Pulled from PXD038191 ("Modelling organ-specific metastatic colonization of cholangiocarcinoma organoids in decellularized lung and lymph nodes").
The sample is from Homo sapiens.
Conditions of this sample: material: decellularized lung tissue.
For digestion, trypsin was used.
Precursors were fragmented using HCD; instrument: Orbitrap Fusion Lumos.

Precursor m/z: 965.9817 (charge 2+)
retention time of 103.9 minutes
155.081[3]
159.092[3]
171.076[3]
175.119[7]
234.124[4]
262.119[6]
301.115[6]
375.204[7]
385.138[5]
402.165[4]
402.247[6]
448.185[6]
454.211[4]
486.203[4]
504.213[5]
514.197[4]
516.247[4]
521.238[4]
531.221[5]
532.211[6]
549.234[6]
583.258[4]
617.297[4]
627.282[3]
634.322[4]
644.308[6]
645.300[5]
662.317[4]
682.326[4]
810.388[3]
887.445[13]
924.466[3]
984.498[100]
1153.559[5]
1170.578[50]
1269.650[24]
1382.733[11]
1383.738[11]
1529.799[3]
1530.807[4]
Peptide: TN[+0.9840]ANFLVWPPC[+57.0215]VEVQR - fairly confident or TNAN[+0.9840]FLVWPPC[+57.0215]VEVQR - doubtful
These differ only in where the modification sits.
Molecular formula: C87H131N23O25S
Explained intensity: 89%
Source protein: Platelet-derived growth factor subunit B (PDGFB, P01127)
Location: 114-129
Residues the ladder does not order: T1-N4, P10-E13, V14-Q15
Assigned peaks for the first candidate: {"imm(W)": 159.092, "y1": 175.119, "internal NF-CO": 234.124, "internal NF": 262.119, "internal N[+0.9840]AN": 301.115, "internal NFL": 375.204, "b4-NH3": 385.138, "b4": 402.165, "y3": 402.247, "internal N[+0.9840]ANF": 448.185, "internal PPC[+57.0215]V": 454.211, "internal PC[+57.0215]VE": 486.203, "a5": 521.238, "b5-H2O": 531.221, "b5-NH3": 532.211, "b5": 549.234, "internal PPC[+57.0215]VE": 583.258, "a6": 634.322, "b6-H2O": 644.308, "b6": 662.317, "internal PPC[+57.0215]VEV": 682.326, "y7": 887.445, "y8": 984.498, "y9-NH3": 1153.559, "y9": 1170.578, "y10": 1269.650, "y11": 1382.733, "y11 isotope": 1383.738, "y12": 1529.799, "y12 isotope": 1530.807}